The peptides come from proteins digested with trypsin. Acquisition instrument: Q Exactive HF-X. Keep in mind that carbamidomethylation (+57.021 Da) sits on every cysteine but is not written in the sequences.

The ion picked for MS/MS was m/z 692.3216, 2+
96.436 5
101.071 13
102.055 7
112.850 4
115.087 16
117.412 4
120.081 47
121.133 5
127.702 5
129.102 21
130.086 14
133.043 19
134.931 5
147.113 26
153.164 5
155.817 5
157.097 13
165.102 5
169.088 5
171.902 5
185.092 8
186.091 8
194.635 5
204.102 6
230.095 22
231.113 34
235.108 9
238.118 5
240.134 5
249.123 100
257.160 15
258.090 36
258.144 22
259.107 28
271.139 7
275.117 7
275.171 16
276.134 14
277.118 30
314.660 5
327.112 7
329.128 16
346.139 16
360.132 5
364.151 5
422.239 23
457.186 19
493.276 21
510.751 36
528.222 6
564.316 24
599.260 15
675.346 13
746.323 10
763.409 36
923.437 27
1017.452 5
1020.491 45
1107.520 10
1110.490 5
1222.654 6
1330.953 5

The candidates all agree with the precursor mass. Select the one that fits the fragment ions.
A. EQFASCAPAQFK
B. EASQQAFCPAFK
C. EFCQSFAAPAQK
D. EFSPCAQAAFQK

It's D: EFSPCAQAAFQK. Compare the matched b and y ions: 3 for A, 1 for B, 4 for C and 12 for D.

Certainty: high
What each peak is: immonium Q 101.07, a1 102.06, immonium F 120.08, y1-H2O 129.10, y1-NH3 130.09, immonium C(cam) 133.04, y1 147.11, internal-SP-CO 157.10, internal-SP 185.09, internal-PC-CO 230.10, internal-FS 235.11, a2 249.12, y2-H2O 257.16, internal-PC 258.09, y2-NH3 258.14, b2-H2O 259.11, internal-AQA 271.14, y2 275.17, internal-FQ 276.13, b2 277.12, internal-PCA 329.13, b3-H2O 346.14, internal-CAQ 360.13, b3 364.15, y3 422.24, internal-PCAQ 457.19, y4 493.28, y9(2+) 510.75, internal-PCAQA 528.22, y5 564.32, internal-PCAQAA 599.26, y6-NH3 675.35, y7 763.41, y8 923.44, y9 1020.49, y10 1107.52